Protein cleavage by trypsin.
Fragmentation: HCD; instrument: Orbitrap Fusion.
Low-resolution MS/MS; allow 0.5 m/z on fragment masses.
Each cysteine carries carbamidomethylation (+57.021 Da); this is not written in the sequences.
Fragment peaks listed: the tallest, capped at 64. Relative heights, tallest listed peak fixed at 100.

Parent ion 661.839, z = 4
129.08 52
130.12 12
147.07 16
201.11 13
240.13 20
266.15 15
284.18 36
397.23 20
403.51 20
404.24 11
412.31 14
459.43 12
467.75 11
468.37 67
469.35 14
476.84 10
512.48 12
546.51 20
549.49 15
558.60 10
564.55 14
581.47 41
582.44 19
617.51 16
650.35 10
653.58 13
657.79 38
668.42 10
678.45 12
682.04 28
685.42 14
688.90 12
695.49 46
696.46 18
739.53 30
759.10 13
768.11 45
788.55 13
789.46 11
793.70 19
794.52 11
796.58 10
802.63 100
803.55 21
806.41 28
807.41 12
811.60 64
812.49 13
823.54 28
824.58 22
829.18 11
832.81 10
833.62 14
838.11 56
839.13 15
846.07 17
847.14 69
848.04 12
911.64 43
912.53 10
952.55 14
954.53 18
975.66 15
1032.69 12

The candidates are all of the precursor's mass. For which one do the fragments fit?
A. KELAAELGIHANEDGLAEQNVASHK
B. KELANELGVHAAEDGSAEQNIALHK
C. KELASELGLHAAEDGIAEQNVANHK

Answer: B, KELANELGVHAAEDGSAEQNIALHK. Matched fragment ions of the b and y series: 12 for A, 33 for B and 9 for C.

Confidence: 99%
Explained peaks:
* 147.07 = y1
* 284.18 = y2
* 397.23 = y3
* 468.37 = y4
* 581.47 = y5
* 695.49 = y6
* 823.54 = y7
* 952.55 = y8
* 476.84 = y8^2+
* 846.07 = y16^2+
* 685.42 = b6
* 954.53 = b9
* 546.51 = b10^2+
* 617.51 = b12^2+
* 682.04 = b13^2+
* 739.53 = b14^2+
* 768.11 = b15^2+
* 811.60 = b16^2+
* 847.14 = b17^2+
* 911.64 = b18^2+
* 975.66 = b19^2+
* 1032.69 = b20^2+
* 129.08 = y1-H2O
* 678.45 = y6-NH3
* 668.42 = b6-NH3
* 802.63 = b16-H2O^2+
* 838.11 = b17-H2O^2+
* 412.31 = y7^2+ or b12^3+
* 512.48 = y9^2+ or b15^3+
* 759.10 = b15-H2O^2+ or y22^3+
* 469.35 = y4 13C
* 582.44 = y5 13C
* 696.46 = y6 13C